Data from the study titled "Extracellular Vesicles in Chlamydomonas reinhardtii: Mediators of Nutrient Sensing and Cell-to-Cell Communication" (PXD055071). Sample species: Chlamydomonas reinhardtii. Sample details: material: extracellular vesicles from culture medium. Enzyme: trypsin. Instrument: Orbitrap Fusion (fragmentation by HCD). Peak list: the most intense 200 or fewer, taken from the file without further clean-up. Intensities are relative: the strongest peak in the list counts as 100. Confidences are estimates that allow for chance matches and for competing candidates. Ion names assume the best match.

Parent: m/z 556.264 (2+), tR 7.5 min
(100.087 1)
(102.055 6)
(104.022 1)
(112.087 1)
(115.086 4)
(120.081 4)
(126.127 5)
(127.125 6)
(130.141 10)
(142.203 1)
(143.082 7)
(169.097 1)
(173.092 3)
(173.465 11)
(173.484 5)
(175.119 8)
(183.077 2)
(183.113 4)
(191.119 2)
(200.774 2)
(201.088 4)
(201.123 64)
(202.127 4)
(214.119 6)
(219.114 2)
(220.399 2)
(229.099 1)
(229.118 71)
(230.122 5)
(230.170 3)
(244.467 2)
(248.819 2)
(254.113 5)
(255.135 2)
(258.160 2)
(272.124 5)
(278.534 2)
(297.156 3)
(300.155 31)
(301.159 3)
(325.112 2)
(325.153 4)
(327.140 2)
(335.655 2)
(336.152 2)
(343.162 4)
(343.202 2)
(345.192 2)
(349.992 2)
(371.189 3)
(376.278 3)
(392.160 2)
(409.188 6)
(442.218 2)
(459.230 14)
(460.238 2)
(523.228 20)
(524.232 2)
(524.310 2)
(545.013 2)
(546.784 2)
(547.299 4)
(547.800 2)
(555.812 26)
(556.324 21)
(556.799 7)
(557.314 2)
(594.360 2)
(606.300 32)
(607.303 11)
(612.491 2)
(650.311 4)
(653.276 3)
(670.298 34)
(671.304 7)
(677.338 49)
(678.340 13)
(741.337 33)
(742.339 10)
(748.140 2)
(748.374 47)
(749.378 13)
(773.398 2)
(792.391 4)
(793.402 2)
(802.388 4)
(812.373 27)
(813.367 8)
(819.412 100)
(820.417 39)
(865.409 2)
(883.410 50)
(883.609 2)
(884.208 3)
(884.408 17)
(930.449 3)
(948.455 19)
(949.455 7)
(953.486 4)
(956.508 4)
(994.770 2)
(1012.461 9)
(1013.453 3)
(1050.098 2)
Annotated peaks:
  819.412 y8-CH4SO
  229.118 b2
  201.123 a2
  883.410 y8
  677.338 y6-CH4SO
  748.374 y7-CH4SO
  820.417 y8-CH4SO M+1
  670.298 y5
  741.337 y6
  606.300 y5-CH4SO
  300.155 b3
  812.373 y7
  523.228 y4
  948.455 y9-CH4SO
  884.408 y8 M+1
  459.230 y4-CH4SO
  678.340 y6-CH4SO M+1
  749.378 y7-CH4SO M+1
  607.303 y5-CH4SO M+1
  742.339 y6 M+1
  130.141 reporter
  1012.461 y9
  175.119 y1
  671.304 y5 M+1
  949.455 y9-CH4SO M+1
  143.082 internal AA
  127.125 reporter
  409.188 y3
  102.055 immonium E
  214.119 internal AAA
  126.127 reporter
  230.122 b2 M+1
  272.124 internal EAA
  254.113 internal EAA-H2O
  201.088 internal EA
  120.081 immonium F
  202.127 a2 M+1
  115.086 internal AA-CO
  343.162 internal EAAA
  371.189 b4
  653.276 y5-NH3
  301.159 b3 M+1
  173.092 internal EA-CO
  524.232 y4 M+1
  335.655 y5(2+)
  392.160 y3-NH3
  327.140 y5-NH3(2+)
  219.114 internal AF
  865.409 y8-H2O
  183.077 internal EA-H2O
  191.119 internal AF-CO
  112.087 immonium R-NH3
Sequences that fit: {"VEAAAFNSM(ox)R": 0.99}
Calculated monoisotopic mass: 1110.5128 Da
Cleavages seen: 8 of 9
Measured neutral mass: 1110.513 Da
Stretches of unproven order: S8-M9